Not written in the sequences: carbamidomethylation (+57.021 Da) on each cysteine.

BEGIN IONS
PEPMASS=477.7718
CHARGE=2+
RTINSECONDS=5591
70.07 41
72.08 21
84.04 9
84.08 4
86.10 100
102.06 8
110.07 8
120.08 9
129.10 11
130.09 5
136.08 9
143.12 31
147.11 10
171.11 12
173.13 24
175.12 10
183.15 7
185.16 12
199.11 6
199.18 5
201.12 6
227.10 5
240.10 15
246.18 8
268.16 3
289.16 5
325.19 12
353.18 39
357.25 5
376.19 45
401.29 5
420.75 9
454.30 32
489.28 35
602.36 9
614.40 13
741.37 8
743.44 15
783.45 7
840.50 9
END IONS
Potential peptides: {"(-17.03)-QQLLISGGR": "99%"}
Modifications: cyclisation to pyroglutamate on the N-terminus
Calculated monoisotopic mass: 953.5294 Da
Precursor mass error: -0.4 ppm
Share of listed intensity explained: 49%
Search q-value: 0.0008
From protein: DmX-like protein 2 (Dmxl2, Q8BPN8)
Organism: Mus musculus
Precursor neutral mass: 953.529 Da
Stretches of unproven order: Q1-Q2
Peak annotations: a1+ at 84.04 | immonium L/I at 86.10 | int. IS-CO at 173.13 | y1+ at 175.12 | int. IS at 201.12 | b2+ at 240.10 | y3+ at 289.16 | a3+ at 325.19 | b3+ at 353.18 | y4+ at 376.19 | y5+ at 489.28 | y6+ at 602.36

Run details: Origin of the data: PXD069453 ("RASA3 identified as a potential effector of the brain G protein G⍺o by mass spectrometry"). Derived from Mus musculus. Sample conditions: material: whole brain lysate immunoprecipitate; treatment: anti-Gαo IP, GDP; dose: 100 µM nucleotide; extract: gel plug in-gel tryptic digest. Cleavage enzyme: trypsin. Note that the instrument was Q Exactive Plus.